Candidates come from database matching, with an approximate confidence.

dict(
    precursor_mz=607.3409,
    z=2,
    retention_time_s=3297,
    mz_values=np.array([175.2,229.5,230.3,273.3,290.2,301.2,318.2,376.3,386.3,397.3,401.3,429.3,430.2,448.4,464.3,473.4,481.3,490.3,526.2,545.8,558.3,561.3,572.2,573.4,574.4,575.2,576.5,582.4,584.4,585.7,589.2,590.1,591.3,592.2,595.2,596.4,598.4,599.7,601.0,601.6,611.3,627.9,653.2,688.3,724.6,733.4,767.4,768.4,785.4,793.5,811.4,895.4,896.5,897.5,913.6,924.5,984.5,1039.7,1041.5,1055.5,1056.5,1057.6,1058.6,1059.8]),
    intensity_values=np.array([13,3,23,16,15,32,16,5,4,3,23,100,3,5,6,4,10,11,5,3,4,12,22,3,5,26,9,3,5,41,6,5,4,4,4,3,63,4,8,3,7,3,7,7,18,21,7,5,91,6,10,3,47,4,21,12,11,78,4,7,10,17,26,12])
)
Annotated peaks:
175.2: y1
273.3: a1
290.2: y2
301.2: b1
386.3: y3-NH3
401.3: a2
429.3: b2
430.2: b2 isotope
473.4: y4-NH3
490.3: y4
526.2: b3
574.4: y5-NH3
598.4: parent-H2O++
767.4: y7-H2O
785.4: y7
793.5: b6-H2O
811.4: b6
895.4: y8-H2O
913.6: y8
924.5: b7
1039.7: b8
Rank 1: [TMT6plex]-AQPPTSLDR - 0.99
Modifications: a TMT 6/10/11-plex tag on the N-terminus; Elemental formula: C49[13C]4H89N14[15N]O17; Matched intensity: 54%; Backbone bonds with an ion: 7 of 8; Protein match: CBS domain-containing protein (PAPYR_13474, A0ABQ8U091)

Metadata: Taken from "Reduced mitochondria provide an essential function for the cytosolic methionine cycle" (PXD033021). Sampled organism(s): Paratrimastix pyriformis. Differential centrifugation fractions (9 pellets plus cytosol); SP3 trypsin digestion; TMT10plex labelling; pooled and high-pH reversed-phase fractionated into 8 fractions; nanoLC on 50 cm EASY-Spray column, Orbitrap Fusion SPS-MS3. Sample conditions: material: cells; tmt channels: differential centrifugation subcellular fractions (LOPIT). Digest: trypsin. The mass spectrometer used was Orbitrap Fusion, with CID as the fragmentation method. The fragment scans are low resolution (about ±0.5 m/z).